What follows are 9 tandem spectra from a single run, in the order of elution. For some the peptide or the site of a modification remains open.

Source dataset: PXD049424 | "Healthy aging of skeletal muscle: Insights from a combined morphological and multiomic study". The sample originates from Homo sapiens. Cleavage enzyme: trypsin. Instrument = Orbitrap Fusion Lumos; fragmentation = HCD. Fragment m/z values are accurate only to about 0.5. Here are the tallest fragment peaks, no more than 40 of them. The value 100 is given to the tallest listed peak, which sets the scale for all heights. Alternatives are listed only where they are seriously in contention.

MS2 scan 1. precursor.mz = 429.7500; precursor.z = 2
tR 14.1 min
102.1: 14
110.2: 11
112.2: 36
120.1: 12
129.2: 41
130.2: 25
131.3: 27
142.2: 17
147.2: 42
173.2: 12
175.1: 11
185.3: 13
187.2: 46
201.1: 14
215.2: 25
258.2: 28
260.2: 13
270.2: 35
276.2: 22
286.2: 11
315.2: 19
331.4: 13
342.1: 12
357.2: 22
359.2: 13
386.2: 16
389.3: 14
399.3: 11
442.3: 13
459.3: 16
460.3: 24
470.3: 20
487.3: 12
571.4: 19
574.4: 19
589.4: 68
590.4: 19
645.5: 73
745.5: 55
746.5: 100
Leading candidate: [Formyl]-LKEALEK
Est. probability: 80%
Runners-up: LK[Formyl]EALEK [5%]
Annotation for the leading candidate:
102.1: 14 = ?
110.2: 11 = ?
112.2: 36 = ?
120.1: 12 = ?
129.2: 41 = y(1)-H2O
130.2: 25 = ?
131.3: 27 = ?
142.2: 17 = b(1)
147.2: 42 = y(1)
173.2: 12 = ?
175.1: 11 = ?
185.3: 13 = ?
187.2: 46 = ?
201.1: 14 = ?
215.2: 25 = ?
258.2: 28 = y(2)-H2O
260.2: 13 = ?
270.2: 35 = b(2)
276.2: 22 = y(2)
286.2: 11 = ?
315.2: 19 = ?
331.4: 13 = ?
342.1: 12 = ?
357.2: 22 = ?
359.2: 13 = y(6)++
386.2: 16 = ?
389.3: 14 = y(3)
399.3: 11 = b(3)
442.3: 13 = y(4)-H2O or a(4)
459.3: 16 = ?
460.3: 24 = y(4)
470.3: 20 = b(4)
487.3: 12 = ?
571.4: 19 = y(5)-H2O
574.4: 19 = ?
589.4: 68 = y(5)
590.4: 19 = y(5) M+1
645.5: 73 = ?
745.5: 55 = ?
746.5: 100 = ?

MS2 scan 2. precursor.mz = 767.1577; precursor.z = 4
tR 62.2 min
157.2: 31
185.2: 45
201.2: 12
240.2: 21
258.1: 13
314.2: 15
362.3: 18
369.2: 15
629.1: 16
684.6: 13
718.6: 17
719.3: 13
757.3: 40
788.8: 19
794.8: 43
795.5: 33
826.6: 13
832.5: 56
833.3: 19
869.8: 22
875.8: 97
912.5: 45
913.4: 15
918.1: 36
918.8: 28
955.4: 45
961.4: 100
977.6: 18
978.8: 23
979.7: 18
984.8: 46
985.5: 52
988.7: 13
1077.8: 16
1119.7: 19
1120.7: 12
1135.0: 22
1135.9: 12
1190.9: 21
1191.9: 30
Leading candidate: IAEQELLDASERVQLLHTQ[Deamidated]NTSLINTK
Est. probability: 25%
Runners-up: IAEQELLDASERVQ[Deamidated]LLHTQNTSLINTK [20%]; IAEQELLDASERVQLLHTQN[Deamidated]TSLINTK [20%]; IAEQELLDASER[Deamidated]VQLLHTQNTSLINTK [5%]
Annotation for the leading candidate:
157.2: 31 = a(2)
185.2: 45 = b(2)
201.2: 12 = ?
240.2: 21 = ?
258.1: 13 = ?
314.2: 15 = b(3)
362.3: 18 = y(3)
369.2: 15 = ?
629.1: 16 = ?
684.6: 13 = ?
718.6: 17 = ?
719.3: 13 = ?
757.3: 40 = y(20)+++
788.8: 19 = ?
794.8: 43 = y(21)+++
795.5: 33 = ?
826.6: 13 = ?
832.5: 56 = y(22)+++
833.3: 19 = ?
869.8: 22 = ?
875.8: 97 = y(23)+++
912.5: 45 = b(8)
913.4: 15 = b(8) M+1
918.1: 36 = y(24)+++
918.8: 28 = ?
955.4: 45 = ?
961.4: 100 = y(25)+++
977.6: 18 = ?
978.8: 23 = ?
979.7: 18 = ?
984.8: 46 = y(26)+++
985.5: 52 = ?
988.7: 13 = ?
1077.8: 16 = y(19)++
1119.7: 19 = ?
1120.7: 12 = ?
1135.0: 22 = y(20)++
1135.9: 12 = ?
1190.9: 21 = ?
1191.9: 30 = y(21)++

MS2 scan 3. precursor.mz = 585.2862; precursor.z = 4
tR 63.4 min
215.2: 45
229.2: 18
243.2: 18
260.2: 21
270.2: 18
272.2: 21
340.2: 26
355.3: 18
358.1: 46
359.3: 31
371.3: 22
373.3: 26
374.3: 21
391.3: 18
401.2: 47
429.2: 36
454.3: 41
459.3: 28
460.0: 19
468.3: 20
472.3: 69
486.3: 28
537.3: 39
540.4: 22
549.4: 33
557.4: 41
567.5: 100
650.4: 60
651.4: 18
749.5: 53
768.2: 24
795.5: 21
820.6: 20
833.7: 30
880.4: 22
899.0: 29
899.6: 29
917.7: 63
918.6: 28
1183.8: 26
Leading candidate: IED[Dehydrated]MAMMTHLHEPAVLYNLK
Est. probability: 75%
Runners-up: IE[Dehydrated]DMAMMTHLHEPAVLYNLK [5%]
Annotation for the leading candidate:
215.2: 45 = a(2)
229.2: 18 = ?
243.2: 18 = b(2)
260.2: 21 = y(2)
270.2: 18 = ?
272.2: 21 = ?
340.2: 26 = b(3)
355.3: 18 = ?
358.1: 46 = ?
359.3: 31 = ?
371.3: 22 = ?
373.3: 26 = ?
374.3: 21 = y(3)
391.3: 18 = ?
401.2: 47 = ?
429.2: 36 = ?
454.3: 41 = ?
459.3: 28 = y(8)++
460.0: 19 = ?
468.3: 20 = ?
472.3: 69 = ?
486.3: 28 = ?
537.3: 39 = y(4)
540.4: 22 = ?
549.4: 33 = ?
557.4: 41 = ?
567.5: 100 = ?
650.4: 60 = y(5)
651.4: 18 = y(5) M+1
749.5: 53 = y(6)
768.2: 24 = y(13)++
795.5: 21 = b(14)++
820.6: 20 = y(7)
833.7: 30 = y(14)++
880.4: 22 = ?
899.0: 29 = y(15)++
899.6: 29 = ?
917.7: 63 = y(8)
918.6: 28 = y(8) M+1
1183.8: 26 = y(10)

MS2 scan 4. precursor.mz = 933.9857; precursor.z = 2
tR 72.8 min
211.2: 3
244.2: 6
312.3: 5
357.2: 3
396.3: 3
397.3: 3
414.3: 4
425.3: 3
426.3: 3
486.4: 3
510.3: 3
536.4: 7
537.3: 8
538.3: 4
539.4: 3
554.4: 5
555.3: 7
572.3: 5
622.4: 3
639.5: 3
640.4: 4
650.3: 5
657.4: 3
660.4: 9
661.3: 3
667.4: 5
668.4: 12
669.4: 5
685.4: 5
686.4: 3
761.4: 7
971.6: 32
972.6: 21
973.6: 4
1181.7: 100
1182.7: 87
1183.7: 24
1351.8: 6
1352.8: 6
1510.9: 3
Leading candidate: ENLGTGIPIPITPEMQR selected as M+1
Est. probability: 30%
Runners-up: ENLGTGIPIPITPEMQ[Deamidated]R [15%]
Annotation for the leading candidate:
211.2: 3 = ?
244.2: 6 = b(2)
312.3: 5 = ?
357.2: 3 = b(3)
396.3: 3 = b(4)-H2O
397.3: 3 = ?
414.3: 4 = b(4)
425.3: 3 = ?
426.3: 3 = ?
486.4: 3 = y(8)++
510.3: 3 = ?
536.4: 7 = ?
537.3: 8 = ?
538.3: 4 = ?
539.4: 3 = ?
554.4: 5 = b(6)-H2O
555.3: 7 = b(6)-NH3
572.3: 5 = b(6)
622.4: 3 = ?
639.5: 3 = ?
640.4: 4 = ?
650.3: 5 = ?
657.4: 3 = a(7)
660.4: 9 = y(5)
661.3: 3 = y(5) M+1
667.4: 5 = b(7)-H2O
668.4: 12 = b(7)-NH3
669.4: 5 = b(7)-NH3 M+1
685.4: 5 = b(7)
686.4: 3 = b(7) M+1
761.4: 7 = y(6)
971.6: 32 = y(8)
972.6: 21 = y(8) M+1
973.6: 4 = ?
1181.7: 100 = y(10)
1182.7: 87 = y(10) M+1
1183.7: 24 = ?
1351.8: 6 = y(12)
1352.8: 6 = y(12) M+1
1510.9: 3 = ?

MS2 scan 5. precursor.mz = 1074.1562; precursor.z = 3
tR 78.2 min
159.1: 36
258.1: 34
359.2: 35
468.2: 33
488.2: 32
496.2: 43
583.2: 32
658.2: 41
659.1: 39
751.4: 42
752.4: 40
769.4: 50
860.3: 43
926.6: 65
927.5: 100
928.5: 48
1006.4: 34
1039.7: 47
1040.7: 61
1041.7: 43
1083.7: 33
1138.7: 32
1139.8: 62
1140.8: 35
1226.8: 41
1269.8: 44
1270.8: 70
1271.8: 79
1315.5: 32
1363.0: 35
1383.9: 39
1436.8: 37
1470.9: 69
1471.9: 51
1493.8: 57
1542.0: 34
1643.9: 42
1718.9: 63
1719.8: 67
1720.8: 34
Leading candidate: DGWHSWPIAHQWPQ[Deamidated]GPSAVDAAFSWEEK
Est. probability: 55%
Runners-up: DGWHSWPIAHQWPQGPSAVDAAFSWEEK selected as M+1 [5%]
Annotation for the leading candidate:
159.1: 36 = imm(W)
258.1: 34 = ?
359.2: 35 = b(3)
468.2: 33 = ?
488.2: 32 = ?
496.2: 43 = b(4)
583.2: 32 = b(5)
658.2: 41 = b(11)++
659.1: 39 = ?
751.4: 42 = b(12)++ or b(6)-H2O
752.4: 40 = ?
769.4: 50 = b(6)
860.3: 43 = y(16)++
926.6: 65 = ?
927.5: 100 = ?
928.5: 48 = ?
1006.4: 34 = ?
1039.7: 47 = ?
1040.7: 61 = ?
1041.7: 43 = ?
1083.7: 33 = ?
1138.7: 32 = ?
1139.8: 62 = ?
1140.8: 35 = ?
1226.8: 41 = y(22)++
1269.8: 44 = ?
1270.8: 70 = ?
1271.8: 79 = ?
1315.5: 32 = b(11) or b(24)++
1363.0: 35 = y(24)++
1383.9: 39 = ?
1436.8: 37 = y(13)
1470.9: 69 = ?
1471.9: 51 = ?
1493.8: 57 = y(14)
1542.0: 34 = ?
1643.9: 42 = ?
1718.9: 63 = ?
1719.8: 67 = ?
1720.8: 34 = ?

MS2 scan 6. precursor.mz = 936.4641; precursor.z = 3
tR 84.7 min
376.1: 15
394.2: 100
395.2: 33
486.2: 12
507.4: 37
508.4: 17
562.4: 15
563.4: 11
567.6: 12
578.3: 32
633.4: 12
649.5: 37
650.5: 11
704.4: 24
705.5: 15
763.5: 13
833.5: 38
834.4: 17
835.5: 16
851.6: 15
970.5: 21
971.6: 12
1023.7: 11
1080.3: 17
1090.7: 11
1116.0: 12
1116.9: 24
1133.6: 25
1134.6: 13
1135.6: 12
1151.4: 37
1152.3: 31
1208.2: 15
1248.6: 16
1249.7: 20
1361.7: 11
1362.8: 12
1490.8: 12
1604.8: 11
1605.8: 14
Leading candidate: [Formyl]-VEHIAALAQELNELDYHEAASVNSR
Est. probability: 90%
Runners-up: none found
Modifications: formylation on the N-terminus; Calculated mass: 2806.3522 Da; Protein: Alpha-actinin-3 (ACTN3, Q08043); Species: Homo sapiens
Annotation:
376.1: 15 = y(3)
394.2: 100 = b(3)
395.2: 33 = b(3) M+1
486.2: 12 = ?
507.4: 37 = b(4)
508.4: 17 = b(4) M+1
562.4: 15 = y(5)
563.4: 11 = ?
567.6: 12 = y(10)++ or y(15)-H2O+++
578.3: 32 = b(5)
633.4: 12 = y(6)
649.5: 37 = b(6)
650.5: 11 = b(6) M+1
704.4: 24 = y(7)
705.5: 15 = ?
763.5: 13 = ?
833.5: 38 = y(8)
834.4: 17 = y(8) M+1
835.5: 16 = ?
851.6: 15 = ?
970.5: 21 = y(9)
971.6: 12 = y(9) M+1
1023.7: 11 = y(18)++
1080.3: 17 = y(19)++
1090.7: 11 = b(10)
1116.0: 12 = y(20)++
1116.9: 24 = ?
1133.6: 25 = y(10)
1134.6: 13 = y(10) M+1
1135.6: 12 = ?
1151.4: 37 = y(21)++
1152.3: 31 = ?
1208.2: 15 = ?
1248.6: 16 = y(11)
1249.7: 20 = ?
1361.7: 11 = y(12)
1362.8: 12 = y(12) M+1
1490.8: 12 = y(13)
1604.8: 11 = y(14)
1605.8: 14 = ?

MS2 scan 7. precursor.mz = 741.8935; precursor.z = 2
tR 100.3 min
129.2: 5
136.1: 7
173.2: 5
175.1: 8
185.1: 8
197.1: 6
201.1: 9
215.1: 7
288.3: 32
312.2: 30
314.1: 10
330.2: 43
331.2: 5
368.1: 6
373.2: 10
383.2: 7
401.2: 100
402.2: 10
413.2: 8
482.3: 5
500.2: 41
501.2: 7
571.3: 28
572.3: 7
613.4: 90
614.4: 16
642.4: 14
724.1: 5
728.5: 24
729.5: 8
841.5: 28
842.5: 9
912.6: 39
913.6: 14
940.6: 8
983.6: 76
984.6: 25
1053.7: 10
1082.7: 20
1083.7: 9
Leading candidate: [Formyl]-VSDAVAALDPLDLR
Est. probability: 90%
Runners-up: none found
Modifications: formylation on the N-terminus; Calculated mass: 1481.7726 Da; Protein: Myomesin-2 (MYOM2, P54296); Species: Homo sapiens
Annotation:
129.2: 5 = ?
136.1: 7 = ?
173.2: 5 = ?
175.1: 8 = y(1)
185.1: 8 = ?
197.1: 6 = b(2)-H2O
201.1: 9 = ?
215.1: 7 = b(2)
288.3: 32 = y(2)
312.2: 30 = b(3)-H2O
314.1: 10 = ?
330.2: 43 = b(3)
331.2: 5 = ?
368.1: 6 = ?
373.2: 10 = a(4)
383.2: 7 = b(4)-H2O
401.2: 100 = b(4)
402.2: 10 = b(4) M+1
413.2: 8 = ?
482.3: 5 = b(5)-H2O
500.2: 41 = b(5)
501.2: 7 = b(5) M+1
571.3: 28 = b(6)
572.3: 7 = b(6) M+1
613.4: 90 = y(5)
614.4: 16 = y(5) M+1
642.4: 14 = b(7)
724.1: 5 = ?
728.5: 24 = y(6)
729.5: 8 = y(6) M+1
841.5: 28 = y(7)
842.5: 9 = y(7) M+1
912.6: 39 = y(8)
913.6: 14 = y(8) M+1
940.6: 8 = ?
983.6: 76 = y(9)
984.6: 25 = y(9) M+1
1053.7: 10 = ?
1082.7: 20 = y(10)
1083.7: 9 = y(10) M+1

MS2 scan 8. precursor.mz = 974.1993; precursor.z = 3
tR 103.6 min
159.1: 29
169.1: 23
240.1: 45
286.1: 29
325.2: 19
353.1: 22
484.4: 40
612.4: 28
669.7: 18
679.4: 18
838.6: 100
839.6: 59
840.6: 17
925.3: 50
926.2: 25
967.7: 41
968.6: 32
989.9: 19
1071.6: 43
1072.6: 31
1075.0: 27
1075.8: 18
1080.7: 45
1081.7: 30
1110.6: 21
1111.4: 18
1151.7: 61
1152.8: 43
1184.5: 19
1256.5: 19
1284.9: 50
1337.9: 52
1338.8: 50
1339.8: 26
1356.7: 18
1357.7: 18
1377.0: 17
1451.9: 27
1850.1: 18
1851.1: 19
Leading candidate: none found

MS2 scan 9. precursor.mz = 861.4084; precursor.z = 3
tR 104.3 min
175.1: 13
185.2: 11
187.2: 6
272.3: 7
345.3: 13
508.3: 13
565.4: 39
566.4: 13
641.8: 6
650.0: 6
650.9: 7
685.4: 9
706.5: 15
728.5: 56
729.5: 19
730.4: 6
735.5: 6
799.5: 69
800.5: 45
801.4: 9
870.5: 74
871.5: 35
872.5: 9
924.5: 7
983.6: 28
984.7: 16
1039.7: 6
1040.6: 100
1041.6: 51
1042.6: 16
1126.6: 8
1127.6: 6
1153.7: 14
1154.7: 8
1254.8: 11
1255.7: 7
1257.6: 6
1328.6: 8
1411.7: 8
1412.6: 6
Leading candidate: LAAC[Glutathione]FLDSMATLGLAAYGYGIR
Est. probability: 80%
Runners-up: none found
Annotation:
175.1: 13 = y(1)
185.2: 11 = b(2)
187.2: 6 = ?
272.3: 7 = ?
345.3: 13 = y(3)
508.3: 13 = y(4)
565.4: 39 = y(5)
566.4: 13 = y(5) M+1
641.8: 6 = ?
650.0: 6 = ?
650.9: 7 = ?
685.4: 9 = ?
706.5: 15 = b(11)-H2O++
728.5: 56 = y(6)
729.5: 19 = y(6) M+1
730.4: 6 = ?
735.5: 6 = ?
799.5: 69 = y(7)
800.5: 45 = ?
801.4: 9 = ?
870.5: 74 = y(8)
871.5: 35 = y(8) M+1
872.5: 9 = ?
924.5: 7 = b(6)
983.6: 28 = y(9)
984.7: 16 = y(9) M+1
1039.7: 6 = b(7)
1040.6: 100 = y(10)
1041.6: 51 = y(10) M+1
1042.6: 16 = ?
1126.6: 8 = b(8)
1127.6: 6 = b(8) M+1
1153.7: 14 = y(11)
1154.7: 8 = y(11) M+1
1254.8: 11 = y(12)
1255.7: 7 = y(12) M+1
1257.6: 6 = b(9)
1328.6: 8 = b(10)
1411.7: 8 = b(11)-H2O
1412.6: 6 = b(11)-H2O M+1